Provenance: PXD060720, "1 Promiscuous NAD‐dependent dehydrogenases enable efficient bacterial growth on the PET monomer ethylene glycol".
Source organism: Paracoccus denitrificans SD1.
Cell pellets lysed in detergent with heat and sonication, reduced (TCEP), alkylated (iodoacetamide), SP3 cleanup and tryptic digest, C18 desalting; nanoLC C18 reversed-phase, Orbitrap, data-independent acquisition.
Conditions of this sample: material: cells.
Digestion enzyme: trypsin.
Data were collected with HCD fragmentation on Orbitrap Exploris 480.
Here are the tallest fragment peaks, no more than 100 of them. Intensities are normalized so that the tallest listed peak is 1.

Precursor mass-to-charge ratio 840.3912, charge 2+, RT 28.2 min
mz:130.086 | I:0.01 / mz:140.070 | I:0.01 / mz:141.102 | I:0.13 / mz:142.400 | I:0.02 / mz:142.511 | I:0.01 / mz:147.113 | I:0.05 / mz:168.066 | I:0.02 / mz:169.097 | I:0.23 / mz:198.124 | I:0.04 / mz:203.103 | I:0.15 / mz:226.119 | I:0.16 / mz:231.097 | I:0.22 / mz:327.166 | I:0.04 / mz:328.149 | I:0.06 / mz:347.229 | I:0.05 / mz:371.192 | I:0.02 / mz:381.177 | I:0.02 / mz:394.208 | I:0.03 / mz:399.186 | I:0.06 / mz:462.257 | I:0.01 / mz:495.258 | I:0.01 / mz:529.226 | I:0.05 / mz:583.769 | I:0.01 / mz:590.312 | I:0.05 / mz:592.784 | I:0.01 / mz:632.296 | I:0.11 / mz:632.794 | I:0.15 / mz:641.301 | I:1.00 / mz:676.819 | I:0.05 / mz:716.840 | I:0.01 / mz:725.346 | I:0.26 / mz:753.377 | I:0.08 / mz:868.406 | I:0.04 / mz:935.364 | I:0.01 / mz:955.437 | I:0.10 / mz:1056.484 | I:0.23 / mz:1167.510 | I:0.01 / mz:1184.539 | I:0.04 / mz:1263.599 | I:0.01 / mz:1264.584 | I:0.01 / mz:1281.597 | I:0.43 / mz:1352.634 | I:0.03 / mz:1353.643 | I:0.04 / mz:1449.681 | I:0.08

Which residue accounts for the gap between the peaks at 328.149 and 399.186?
Observed 71.037, residue mass 71.037, matched to alanine (A).

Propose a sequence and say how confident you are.
TEPAPQTSDYGADSIK
Certainty: 99%
Competing matches: none

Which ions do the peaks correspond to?
147.113: y1
347.229: y3
462.257: y4
590.312: y6
753.377: y7
868.406: y8
955.437: y9
1056.484: y10
1184.539: y11
1281.597: y12
641.301: y12++
1352.634: y13
676.819: y13++
1449.681: y14
231.097: b2
328.149: b3
399.186: b4
725.346: b7
130.086: y1-NH3
1167.510: y11-NH3
583.769: y11-H2O++
632.296: y12-H2O++
632.794: y12-NH3++
716.840: y14-NH3++
381.177: b4-H2O
203.103: a2
371.192: a4
141.102: int PA-CO
169.097: int PA
198.124: int PQ-CO
226.119: int PQ
327.166: int PQT
394.208: int PAPQ
495.258: int PAPQT
529.226: int PQTSD
1353.643: y13 isotope

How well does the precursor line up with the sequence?
The calculated value is m/z 840.3916, and the resulting error is -0.5 ppm.

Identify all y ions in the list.
y1, y3, y4, y6, y7, y8, y9, y10, y11, y12, y13 and y14.

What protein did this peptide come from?
DNA gyrase subunit B (gyrB, A1AZ36), residues 2 to 17.